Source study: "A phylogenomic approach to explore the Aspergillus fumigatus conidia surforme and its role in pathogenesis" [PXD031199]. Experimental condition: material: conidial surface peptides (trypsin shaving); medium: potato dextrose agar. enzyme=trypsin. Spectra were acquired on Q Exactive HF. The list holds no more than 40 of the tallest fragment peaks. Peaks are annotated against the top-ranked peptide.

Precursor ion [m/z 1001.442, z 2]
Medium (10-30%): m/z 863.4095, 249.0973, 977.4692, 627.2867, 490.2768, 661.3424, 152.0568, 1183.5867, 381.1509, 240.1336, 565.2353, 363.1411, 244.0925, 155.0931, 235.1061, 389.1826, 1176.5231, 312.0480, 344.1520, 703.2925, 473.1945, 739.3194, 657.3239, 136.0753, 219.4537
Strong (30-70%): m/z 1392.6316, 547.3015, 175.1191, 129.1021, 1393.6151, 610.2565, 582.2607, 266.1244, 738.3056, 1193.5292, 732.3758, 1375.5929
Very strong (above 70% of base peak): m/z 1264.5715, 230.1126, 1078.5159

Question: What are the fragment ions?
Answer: y1 +R at 175.1191, y4 +PAF at 490.2768, y5 +G at 547.3015, y6 +N at 661.3424, y7 +A at 732.3758, y8 +M at 863.4095, y9 +N at 977.4692, y10 +T at 1078.5159, y11 +D at 1193.5292, y12 +A at 1264.5715, y13 +Q at 1392.6316, b2 +TQ at 230.1126, b3 +N at 344.1520, b4 +E at 473.1945, b5 +H at 610.2565, b6 +Q at 738.3056, y11-NH3 at 1176.5231, y13-NH3 at 1375.5929, a5 at 582.2607, int(NE) at 244.0925, int(HQ) at 266.1244, int(NEH-H2O) at 363.1411, int(NEH) at 381.1509

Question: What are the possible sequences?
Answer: TQNEHQADTNMANGPAFR, probability 99%

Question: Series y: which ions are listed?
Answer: y1, y4, y5, y6, y7, y8, y9, y10, y11, y12 and y13.

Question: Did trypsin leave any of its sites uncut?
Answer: No missed cleavages.

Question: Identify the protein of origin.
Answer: SDO1-like protein C21C3.19 (ALT_0166, A0AAN4PA91, Aspergillus lentulus), residues 95 to 112; the same sequence is also encoded elsewhere (other genes: 2).

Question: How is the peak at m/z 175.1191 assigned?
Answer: That's y1 at m/z 175.1191, in other words the last residue (R), charge 1+.